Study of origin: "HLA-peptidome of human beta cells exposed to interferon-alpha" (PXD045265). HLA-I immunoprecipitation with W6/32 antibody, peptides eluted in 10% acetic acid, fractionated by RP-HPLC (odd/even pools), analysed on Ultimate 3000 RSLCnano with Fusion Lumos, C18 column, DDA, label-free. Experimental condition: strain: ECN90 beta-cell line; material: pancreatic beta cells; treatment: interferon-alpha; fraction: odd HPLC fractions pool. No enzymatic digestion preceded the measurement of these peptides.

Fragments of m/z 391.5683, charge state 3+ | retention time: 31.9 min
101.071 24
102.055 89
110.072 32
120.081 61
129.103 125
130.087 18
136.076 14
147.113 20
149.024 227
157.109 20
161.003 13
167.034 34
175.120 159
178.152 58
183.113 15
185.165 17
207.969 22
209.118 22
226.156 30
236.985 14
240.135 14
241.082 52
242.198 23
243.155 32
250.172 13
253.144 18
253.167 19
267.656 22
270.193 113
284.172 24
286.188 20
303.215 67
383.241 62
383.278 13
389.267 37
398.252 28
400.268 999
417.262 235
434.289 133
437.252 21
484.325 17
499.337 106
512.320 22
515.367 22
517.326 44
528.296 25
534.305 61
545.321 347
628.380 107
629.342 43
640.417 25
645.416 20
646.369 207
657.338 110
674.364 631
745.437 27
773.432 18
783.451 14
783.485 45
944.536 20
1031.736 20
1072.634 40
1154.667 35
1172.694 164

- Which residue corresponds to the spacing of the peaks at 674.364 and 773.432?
  A difference of 99.068 is observed; it matches valine (V), residue mass 99.068.

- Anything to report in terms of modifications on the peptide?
  No.

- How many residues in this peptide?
  Residue count: 9.

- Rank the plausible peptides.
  {"RLFQEVPKR": "99%"}

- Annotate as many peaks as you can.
  101.071: immonium Q
102.055: immonium E
120.081: immonium F
157.109: y1-H2O
175.120: y1
226.156: int PK
242.198: a2
250.172: y4++
253.167: b2-NH3
270.193: b2
286.188: y2-NH3
303.215: y2
383.241: y3-NH3
389.267: a3
400.268: y3
417.262: b3
499.337: y4
517.326: a4
528.296: b4-NH3
545.321: b4
628.380: y5
646.369: a5
657.338: b5-NH3
674.364: b5
745.437: a6
773.432: b6
1172.694: p

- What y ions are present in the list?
  y1, y2, y3, y4 and y5.

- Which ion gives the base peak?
  m/z 400.268 is labelled y3, which refers to the last 3 residues (PKR), charge 1+.

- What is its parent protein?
  Homeobox protein cut-like 1 (CUX1, P39880), residues 640 to 648.